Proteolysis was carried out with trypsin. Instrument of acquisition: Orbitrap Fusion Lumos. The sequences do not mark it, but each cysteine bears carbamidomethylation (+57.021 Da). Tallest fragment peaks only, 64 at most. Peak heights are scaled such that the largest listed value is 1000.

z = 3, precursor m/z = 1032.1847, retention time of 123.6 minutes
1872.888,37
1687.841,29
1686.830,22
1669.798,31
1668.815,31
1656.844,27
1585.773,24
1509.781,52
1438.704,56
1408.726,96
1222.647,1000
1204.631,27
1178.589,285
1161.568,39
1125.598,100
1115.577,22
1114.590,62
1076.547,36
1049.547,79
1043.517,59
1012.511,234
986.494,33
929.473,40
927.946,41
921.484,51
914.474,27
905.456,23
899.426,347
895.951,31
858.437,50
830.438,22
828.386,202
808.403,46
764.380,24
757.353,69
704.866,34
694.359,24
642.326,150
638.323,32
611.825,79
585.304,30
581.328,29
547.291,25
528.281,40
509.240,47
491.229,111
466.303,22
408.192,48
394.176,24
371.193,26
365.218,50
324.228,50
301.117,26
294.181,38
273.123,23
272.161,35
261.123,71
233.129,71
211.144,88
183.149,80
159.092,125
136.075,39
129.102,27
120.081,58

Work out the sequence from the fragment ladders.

The neutral mass calculated from the precursor m/z 1032.1847 and charge 3+ is 3093.532 Da.

y ladder as read from the C-terminus, with water plus a proton (19.018) as the base:
y2 294.181: +275.163 = perhaps F + K (order unknown)
y3 365.218: +71.037 = A
y4 528.281: +163.063 = Y
y5 585.304: +57.023 = G
y6 642.326: +57.022 = G
y7 757.353: +115.027 = D
y8 828.386: +71.033 = A
y9 899.426: +71.040 = A
y10 1012.511: +113.085 = L/I
y11 1125.598: +113.087 = L/I
y12 1222.647: +97.049 = P
y13 1408.726: +186.079 = W
y14 1509.781: +101.055 = T
y15 1656.844: +147.063 = F
Step from the final y ion to the whole peptide (MH+): 1437.70 = a gap of unknown composition

b ladder, read from the N-terminal end, beginning with a proton (1.007):
b? 547.291: +546.284 = a gap of unknown composition
b? 694.359: +147.068 = F
b? 808.403: +114.044 = N
b? 921.484: +113.081 = L/I
b? 1049.547: +128.063 = Q
b? 1178.589: +129.042 = E
b? 1438.704: +260.115 = perhaps L/I + M(+15.99), or P + Y (order unknown)
b? 1585.773: +147.069 = F
b? 1686.830: +101.057 = T

Result: <gap 546.284>FNLQE<gap 260.115>FTWPLLAADGGYA<gap 275.163>, incomplete where a mass is shown. Leu and Ile weigh the same, so both are written L.

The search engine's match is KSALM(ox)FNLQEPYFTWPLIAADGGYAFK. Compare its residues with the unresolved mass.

546.284 = KSALM(ox) (calculated 546.284)
260.115 = PY (calculated 260.116)
275.163 = FK (calculated 275.163)
The peptide's calculated mass is 3093.531 Da.

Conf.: 99%
Annotated peaks: y12 1222.647, y9 899.426, b10 1178.589, y10 1012.511, y8 828.386, y6 642.326, imm W 159.092, y11 1125.598, y13 1408.726, internal-PL 211.144, internal-PL-CO 183.149, y12^2+ 611.825, b9 1049.547, internal-PY-CO 233.129, internal-PY 261.123, y7 757.353, b10-CH4SO 1114.590, imm F 120.081, b12 1438.704, y14 1509.781, b8 921.484, y3 365.218, internal-PLI 324.228, internal-LM(ox)F 408.192, internal-PYFT 509.240, b7 808.403, b15-H2O^2+ 927.946, y4 528.281, imm Y 136.075, b10-NH3 1161.568, y2 294.181, b15 1872.888, internal-SAL 272.161, y13^2+ 704.866, b11^2+ 638.323, b14-NH3 1669.798, b14-H2O 1668.815, y5 585.304, b14 isotope 1687.841, internal-PLIAAD 581.328, y12-H2O 1204.631, y1-H2O 129.102, y15 1656.844, internal-LQE 371.193, internal-ADGG 301.117, b5 547.291, b6 694.359, b13 1585.773, b14 1686.830, internal-PLIAA 466.303